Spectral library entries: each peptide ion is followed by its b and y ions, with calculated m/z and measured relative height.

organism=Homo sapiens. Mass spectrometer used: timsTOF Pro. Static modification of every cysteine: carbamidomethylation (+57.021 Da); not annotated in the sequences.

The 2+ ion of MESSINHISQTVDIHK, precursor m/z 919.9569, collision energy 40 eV
284.172	42	y2
397.256	48	y3
435.154	100	b4
512.283	89	y4
662.281	64	b6
799.340	39	b7
912.424	33	b8
927.489	51	y8
1040.573	23	y9
1127.515	32	b10
1177.632	29	y10
1228.563	12	b11

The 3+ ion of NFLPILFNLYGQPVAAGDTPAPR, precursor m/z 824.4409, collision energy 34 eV
262.119	66	b2
375.203	18	b3
472.255	20	b4
526.280	100	y11(2+)
541.309	31	y5
585.340	13	b5
618.820	27	y13(2+)
656.336	24	y6
698.424	41	b6
713.358	34	y7
784.395	21	y8
845.492	6	b7
855.432	32	y9
959.535	21	b8
1049.060	36	y20(2+)
1051.553	6	y11
1072.619	30	b9
1105.602	29	y21(2+)
1420.762	21	b12

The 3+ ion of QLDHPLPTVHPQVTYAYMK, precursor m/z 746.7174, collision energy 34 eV
278.153	35	y2
357.177	24	b3
441.217	70	y3
451.740	49	b8(2+)
494.236	87	b4
501.274	32	b9(2+)
512.254	73	y4
550.776	50	y9(2+)
569.804	73	b10(2+)
591.289	23	b5
619.305	50	y10(2+)
675.317	11	y5
682.359	35	b12(2+)
704.373	66	b6
767.890	73	y13(2+)
776.365	29	y6
782.418	20	b14(2+)
824.432	61	y14(2+)
872.958	100	y15(2+)
875.433	40	y7
899.468	73	b16(2+)
941.488	24	y16(2+)
980.999	12	b17(2+)
1001.541	21	b9
1003.492	47	y8
1046.520	36	b18(2+)
1055.543	67	y18(2+)
1100.545	11	y9

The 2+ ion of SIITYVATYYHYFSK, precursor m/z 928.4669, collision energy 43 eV
234.145	50	y2
314.207	35	b3
381.213	96	y3
415.255	100	b4
544.277	76	y4
578.318	55	b5
677.387	46	b6
681.336	59	y5
748.424	53	b7
844.399	58	y6
849.472	46	b8
1007.462	23	y7
1108.510	22	y8
1175.598	10	b10
1179.547	24	y9
1278.615	95	y10
1441.679	39	y11
1655.810	71	y13